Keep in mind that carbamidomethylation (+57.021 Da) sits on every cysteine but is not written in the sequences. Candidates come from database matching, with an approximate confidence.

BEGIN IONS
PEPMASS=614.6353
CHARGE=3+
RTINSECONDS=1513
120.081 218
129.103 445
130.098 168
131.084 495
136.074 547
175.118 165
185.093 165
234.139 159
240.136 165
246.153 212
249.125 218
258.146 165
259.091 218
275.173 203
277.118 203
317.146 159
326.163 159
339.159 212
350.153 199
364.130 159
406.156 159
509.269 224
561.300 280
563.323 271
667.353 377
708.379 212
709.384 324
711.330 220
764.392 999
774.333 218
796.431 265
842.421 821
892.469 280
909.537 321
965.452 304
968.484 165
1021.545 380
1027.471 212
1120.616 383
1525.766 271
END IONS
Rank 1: SAGTFEEVEKPSAAYQK 99%
Formula: C81H124N20O29 | Precursor error: -0.1 ppm | Backbone bonds with an ion: 8 of 16 | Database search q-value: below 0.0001 | Observed mass: 1840.884 Da | Order taken from the database: S1-A2, G3-T4, F5-E7, E9-K10, S12-A13, A14-Y15, Q16-K17
Peaks accounted for: y2 = 275.173 | y4 = 509.269 | y6 = 667.353 | y7 = 764.392 | y9 = 1021.545 | y10 = 1120.616 | y13 = 1525.766 | y15++ = 842.421 | b4 = 317.146 | y1-H2O = 129.103 | y2-NH3 = 258.146 | a2 = 131.084 | internal PS = 185.093 | internal TF = 249.125 | internal FE = 277.118 | imm F = 120.081 | imm Y = 136.074

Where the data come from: The sample comes from Cyprinus carpio. Sample conditions: material: skin mucus; treatment: Ichthyophthirius multifiliis exposure by cohabitation; time: 9 days post-exposure; group: exposed 9 days. Enzyme: trypsin. The experiment used TripleTOF 5600 as its mass spectrometer.